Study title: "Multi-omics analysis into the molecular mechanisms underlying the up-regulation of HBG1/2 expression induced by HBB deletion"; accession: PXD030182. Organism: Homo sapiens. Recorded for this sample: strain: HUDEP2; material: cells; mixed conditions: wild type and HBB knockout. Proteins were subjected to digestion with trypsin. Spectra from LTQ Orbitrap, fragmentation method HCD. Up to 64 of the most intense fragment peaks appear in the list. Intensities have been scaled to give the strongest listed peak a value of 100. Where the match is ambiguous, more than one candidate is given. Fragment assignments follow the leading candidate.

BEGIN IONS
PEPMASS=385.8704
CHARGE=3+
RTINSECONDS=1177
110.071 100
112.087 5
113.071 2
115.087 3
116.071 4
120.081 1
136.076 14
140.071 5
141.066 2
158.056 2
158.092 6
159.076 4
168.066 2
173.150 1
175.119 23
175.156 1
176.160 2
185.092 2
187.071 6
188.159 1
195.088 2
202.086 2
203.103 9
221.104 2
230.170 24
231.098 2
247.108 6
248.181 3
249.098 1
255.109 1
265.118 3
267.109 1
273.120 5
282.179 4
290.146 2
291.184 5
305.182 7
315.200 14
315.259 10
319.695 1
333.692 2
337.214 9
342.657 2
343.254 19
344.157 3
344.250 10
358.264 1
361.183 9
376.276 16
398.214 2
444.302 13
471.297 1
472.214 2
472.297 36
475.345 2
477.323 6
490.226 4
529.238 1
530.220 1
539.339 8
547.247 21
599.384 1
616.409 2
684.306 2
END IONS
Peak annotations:
175.119	y1
290.146	y2
361.183	y3
490.226	y4
547.247	y5
684.306	y6
342.657	y6^2
343.254	b1
472.297	b2
305.182	b3^2
333.692	b4^2
398.214	b5^2
158.092	y1-17
273.120	y2-17
344.157	y3-17
472.214	y4-18
529.238	y5-18
530.220	y5-17
265.118	y5-18^2
315.259	a1
444.302	a2
159.076	internal GE-28
187.071	internal GE
195.088	internal HG
249.098	internal EH-18
267.109	internal EH
110.071	H immonium
112.087	R-17 immonium
230.170	whole tag
Best match: [TMT6plex]-LEHGEADR (99%)
PTMs: a TMT 6/10/11-plex tag on the N-terminus
Precursor mass error: +0.9 ppm
Explained intensity: 68%
Cleavages seen: 7 of 7
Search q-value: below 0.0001
Protein match: Probable splicing factor YJU2B (YJU2B, P13994)
Position in protein: 149-156
Species: Homo sapiens
Observed mass: 1154.589 Da
Stretches of unproven order: none